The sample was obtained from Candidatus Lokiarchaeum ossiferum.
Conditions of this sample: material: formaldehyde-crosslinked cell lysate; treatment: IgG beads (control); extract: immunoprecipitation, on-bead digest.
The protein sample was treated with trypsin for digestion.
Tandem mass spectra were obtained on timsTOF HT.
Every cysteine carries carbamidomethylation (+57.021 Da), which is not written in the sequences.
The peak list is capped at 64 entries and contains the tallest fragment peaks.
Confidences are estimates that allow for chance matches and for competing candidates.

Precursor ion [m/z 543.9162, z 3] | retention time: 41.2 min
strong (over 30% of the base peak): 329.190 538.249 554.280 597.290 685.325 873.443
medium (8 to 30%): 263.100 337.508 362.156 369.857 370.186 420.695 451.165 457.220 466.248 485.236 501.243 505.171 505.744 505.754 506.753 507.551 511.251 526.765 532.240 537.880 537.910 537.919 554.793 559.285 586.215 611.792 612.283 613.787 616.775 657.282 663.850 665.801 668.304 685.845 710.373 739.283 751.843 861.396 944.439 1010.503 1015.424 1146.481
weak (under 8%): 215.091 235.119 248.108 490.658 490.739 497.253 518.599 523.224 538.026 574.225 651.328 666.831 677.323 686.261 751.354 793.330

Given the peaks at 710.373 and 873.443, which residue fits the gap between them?
It works out to 163.070, which fits tyrosine (Y) (residue mass 163.063).

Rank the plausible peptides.
EMFDPHYIMHPGR
Confidence: 0.99

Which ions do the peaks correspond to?
235.119 internal-PH, 263.100 internal-FD, 329.190 y3, 457.220 y11^3, 466.248 y4, 505.171 b4-H2O, 505.754 y8^2, 537.910 parent-H2O^3, 538.249 parent-NH3^3, 554.280 y9^2, 597.290 y5, 611.792 y10^2, 685.325 y11^2, 710.373 y6, 739.283 b6-H2O, 873.443 y7, 1010.503 y8, 1015.424 b8-H2O, 1146.481 b9-H2O